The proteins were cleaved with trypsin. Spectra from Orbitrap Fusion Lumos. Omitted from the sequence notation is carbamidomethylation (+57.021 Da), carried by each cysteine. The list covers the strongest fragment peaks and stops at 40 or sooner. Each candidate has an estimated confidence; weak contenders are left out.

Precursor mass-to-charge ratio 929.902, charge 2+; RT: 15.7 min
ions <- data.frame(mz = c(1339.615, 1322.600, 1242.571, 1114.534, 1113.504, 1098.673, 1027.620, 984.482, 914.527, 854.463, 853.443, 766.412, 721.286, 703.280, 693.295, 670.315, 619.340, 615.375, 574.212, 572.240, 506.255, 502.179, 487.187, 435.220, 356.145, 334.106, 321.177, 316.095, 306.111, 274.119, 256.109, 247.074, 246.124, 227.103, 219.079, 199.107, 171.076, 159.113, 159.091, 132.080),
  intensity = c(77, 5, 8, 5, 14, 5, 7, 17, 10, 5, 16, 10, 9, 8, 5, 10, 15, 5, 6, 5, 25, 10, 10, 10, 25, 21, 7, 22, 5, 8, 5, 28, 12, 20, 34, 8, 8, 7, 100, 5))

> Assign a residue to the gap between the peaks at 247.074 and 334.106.
A difference of 87.032 is observed; it matches serine (S), residue mass 87.032.

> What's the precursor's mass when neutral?
1857.789 Da, calculated as (m/z − 1.00728) × 2.

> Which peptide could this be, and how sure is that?
1) DMSWPEEMSFIANSSK (0.99)

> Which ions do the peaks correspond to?
immonium W at 159.091, int. PE-CO at 199.107, a2+ at 219.079, int. PE at 227.103, int. SW-CO at 246.124, b2+ at 247.074, int. SW-H2O at 256.109, int. SW at 274.119, a3+ at 306.111, b3-H2O+ at 316.095, y3+ at 321.177, b3+ at 334.106, int. PEE at 356.145, y4+ at 435.220, int. PEEM at 487.187, b4-H2O+ at 502.179, y5+ at 506.255, y6+ at 619.340, y12++ at 670.315, int. PEEMSF at 721.286, y7+ at 766.412, y8+ at 853.443, y9+ at 984.482, y11+ at 1242.571, y12-NH3+ at 1322.600, y12+ at 1339.615